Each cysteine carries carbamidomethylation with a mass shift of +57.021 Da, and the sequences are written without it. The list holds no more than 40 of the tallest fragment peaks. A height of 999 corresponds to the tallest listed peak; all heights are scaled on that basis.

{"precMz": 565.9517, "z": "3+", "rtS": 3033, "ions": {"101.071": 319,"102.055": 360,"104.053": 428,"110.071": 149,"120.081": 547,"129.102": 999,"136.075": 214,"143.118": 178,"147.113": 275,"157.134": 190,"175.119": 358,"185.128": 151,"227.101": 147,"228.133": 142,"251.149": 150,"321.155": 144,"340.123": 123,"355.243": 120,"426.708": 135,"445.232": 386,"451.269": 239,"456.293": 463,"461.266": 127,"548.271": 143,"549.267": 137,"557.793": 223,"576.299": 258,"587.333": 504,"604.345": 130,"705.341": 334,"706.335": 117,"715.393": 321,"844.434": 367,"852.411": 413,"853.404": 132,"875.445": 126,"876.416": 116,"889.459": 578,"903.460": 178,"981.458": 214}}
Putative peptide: RVVTMQEFEDAKDK [near certain]
Formula: C72H118N20O25S
Precursor error: +2.1 ppm
Bond coverage: 8 of 13
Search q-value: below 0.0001
Precursor neutral mass: 1694.833 Da
Identified fragments:
y1 +K	147.113
y5	576.299
y6 +E	705.341
y7 +F	852.411
y7++	426.708
y8 +E	981.458
b3 +RVV	355.243
b4 +T	456.293
b5 +M	587.333
b6 +Q	715.393
b7 +E	844.434
y1-H2O	129.102
b2-NH3++	120.081
immonium Q	101.071
immonium E	102.055
immonium M	104.053

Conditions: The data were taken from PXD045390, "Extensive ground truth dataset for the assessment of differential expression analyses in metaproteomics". The sample was digested using trypsin. The instrument was Orbitrap Exploris 480, and the fragmentation method was HCD.